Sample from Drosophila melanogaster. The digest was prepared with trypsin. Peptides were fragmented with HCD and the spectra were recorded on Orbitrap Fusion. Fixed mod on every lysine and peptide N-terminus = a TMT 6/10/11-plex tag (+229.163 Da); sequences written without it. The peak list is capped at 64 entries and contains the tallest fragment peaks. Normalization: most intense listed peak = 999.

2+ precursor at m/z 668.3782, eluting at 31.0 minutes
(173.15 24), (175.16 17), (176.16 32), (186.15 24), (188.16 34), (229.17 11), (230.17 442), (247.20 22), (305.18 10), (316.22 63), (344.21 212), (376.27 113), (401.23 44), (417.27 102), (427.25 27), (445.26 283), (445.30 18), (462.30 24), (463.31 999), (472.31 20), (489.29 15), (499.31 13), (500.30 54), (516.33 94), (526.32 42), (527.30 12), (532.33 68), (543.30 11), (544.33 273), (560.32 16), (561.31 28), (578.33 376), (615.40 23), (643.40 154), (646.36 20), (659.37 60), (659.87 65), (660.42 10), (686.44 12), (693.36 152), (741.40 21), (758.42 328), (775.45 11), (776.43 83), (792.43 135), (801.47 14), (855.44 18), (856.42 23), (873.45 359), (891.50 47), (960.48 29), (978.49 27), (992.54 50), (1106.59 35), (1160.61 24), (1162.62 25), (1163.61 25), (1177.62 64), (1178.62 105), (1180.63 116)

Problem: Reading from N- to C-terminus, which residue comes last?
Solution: Lysine, i.e. K.

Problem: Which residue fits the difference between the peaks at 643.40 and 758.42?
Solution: A residue mass of 115.03, that of aspartate (D), matches the observed gap of 115.02.

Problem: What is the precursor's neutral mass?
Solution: Evaluating 2 × (m/z − 1.00728) gives 1334.742 Da.

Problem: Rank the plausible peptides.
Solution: NTVVDDSK (prob. 99%)

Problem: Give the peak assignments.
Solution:
y1	376.27
y2	463.31
y3	578.33
y4	693.36
y5	792.43
y6	891.50
y7	992.54
b1	344.21
b2	445.26
b3	544.33
b4	643.40
b5	758.42
b6	873.45
b7	960.48
y2-H2O	445.30
y3-H2O	560.32
y3-NH3	561.31
b2-H2O	427.25
b3-H2O	526.32
b3-NH3	527.30
b5-NH3	741.40
b6-H2O	855.44
b6-NH3	856.42
a1	316.22
a2	417.27
a3	516.33
a4	615.40
precursor-H2O(2+)	659.37
precursor-NH3(2+)	659.87
intact tag	230.17

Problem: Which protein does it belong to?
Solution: Isoform VI' of 14-3-3 protein zeta (14-3-3zeta, P29310-2), residues 142 to 149.

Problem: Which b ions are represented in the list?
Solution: b1, b2, b3, b4, b5, b6 and b7.

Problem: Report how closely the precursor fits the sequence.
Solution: A theoretical m/z of 668.3796 puts the error at -2.2 ppm.

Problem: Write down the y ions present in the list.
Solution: y1, y2, y3, y4, y5, y6 and y7.